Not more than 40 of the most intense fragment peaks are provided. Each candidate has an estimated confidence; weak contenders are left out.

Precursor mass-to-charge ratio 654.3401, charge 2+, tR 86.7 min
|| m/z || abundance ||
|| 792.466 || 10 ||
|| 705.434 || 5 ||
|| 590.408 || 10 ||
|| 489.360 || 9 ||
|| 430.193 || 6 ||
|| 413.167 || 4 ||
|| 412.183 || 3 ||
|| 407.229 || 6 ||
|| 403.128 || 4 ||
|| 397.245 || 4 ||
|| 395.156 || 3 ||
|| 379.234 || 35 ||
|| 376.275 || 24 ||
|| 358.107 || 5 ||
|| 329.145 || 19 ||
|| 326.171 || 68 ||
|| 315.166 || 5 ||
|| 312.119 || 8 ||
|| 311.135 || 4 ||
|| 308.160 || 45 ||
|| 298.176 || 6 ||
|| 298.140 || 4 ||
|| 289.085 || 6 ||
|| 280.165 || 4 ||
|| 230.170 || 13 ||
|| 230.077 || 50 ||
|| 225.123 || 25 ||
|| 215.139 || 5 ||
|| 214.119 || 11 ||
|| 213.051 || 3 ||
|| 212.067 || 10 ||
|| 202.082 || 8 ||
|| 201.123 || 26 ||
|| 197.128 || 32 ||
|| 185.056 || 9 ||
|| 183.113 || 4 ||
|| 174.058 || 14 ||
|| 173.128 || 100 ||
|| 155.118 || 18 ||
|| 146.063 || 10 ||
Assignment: [+42.0106]-MDNLSDTLK[+229.1629]
Match probability: 90%
Elemental formula: C52[13C]4H95N12[15N]O20S
Theoretical neutral mass: 1306.6642 Da
Precursor mass error: +1.1 ppm
Share of listed intensity explained: 16%
Bond coverage: 8 of 8
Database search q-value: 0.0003
From protein: Rap1 GTPase-GDP dissociation stimulator 1 (RAP1GDS1, P52306)
Species: Homo sapiens
Order not fixed by the main ion series: none
Explained peaks:
146.063: a1
174.058: b1
230.170: cleaved tag
289.085: b2
376.275: y1
403.128: b3
489.360: y2
590.408: y3
705.434: y4
792.466: y5

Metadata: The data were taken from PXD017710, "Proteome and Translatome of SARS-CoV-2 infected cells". Material from Homo sapiens was analysed. The digesting enzyme was trypsin. Fragmentation by HCD; spectra measured on Q Exactive HF.